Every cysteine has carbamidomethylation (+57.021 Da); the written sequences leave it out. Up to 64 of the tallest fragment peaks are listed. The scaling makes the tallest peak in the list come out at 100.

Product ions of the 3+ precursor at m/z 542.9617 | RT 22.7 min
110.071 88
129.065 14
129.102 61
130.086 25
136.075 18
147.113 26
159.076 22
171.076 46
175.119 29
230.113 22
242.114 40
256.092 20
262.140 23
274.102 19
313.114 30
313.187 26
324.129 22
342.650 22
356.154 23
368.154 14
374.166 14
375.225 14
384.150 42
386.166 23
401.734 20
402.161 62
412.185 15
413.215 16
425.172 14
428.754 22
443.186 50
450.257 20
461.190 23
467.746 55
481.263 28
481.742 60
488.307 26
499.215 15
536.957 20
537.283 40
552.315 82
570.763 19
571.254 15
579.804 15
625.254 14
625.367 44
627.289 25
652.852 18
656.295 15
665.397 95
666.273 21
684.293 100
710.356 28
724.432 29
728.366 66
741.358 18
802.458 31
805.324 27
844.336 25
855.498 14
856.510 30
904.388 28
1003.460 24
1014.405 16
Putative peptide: SSNRPVSPHLTIYR (prob. 85%) / anything else (prob. 15%)
Modifications: none
Elemental formula: C71H115N23O21
Theoretical neutral mass: 1625.8638 Da
Mass error: -0.3 ppm
Matched intensity: 32%
Bond coverage: 5 of 13
Protein: Succinate dehydrogenase cytochrome b560 subunit, mitochondrial (Sdhc, F7FI92)
Position in protein: 47-60
Species: Rattus norvegicus
Residues whose order the peaks leave open: S1-S7, T11-Y13
Labelled peaks: H immonium = 110.071, Y immonium = 136.075, y1 = 175.119, y6++ = 401.734, b8++ = 413.215, y7++ = 450.257, b9++ = 481.742, prec-H2O+++ = 536.957, prec-NH3+++ = 537.283, y4 = 552.315, b11-H2O++ = 579.804, y5 = 665.397, b7-H2O = 710.356, b7 = 728.366, y6 = 802.458

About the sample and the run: organism=Rattus norvegicus. Decellularized scaffolds trypsin-digested; peptides separated on EASY-nLC 1000 nano-UHPLC, NSI ionization, analysed label-free (4D) on Orbitrap Exploris 480. The enzyme used for digestion was trypsin. Frag. method: HCD.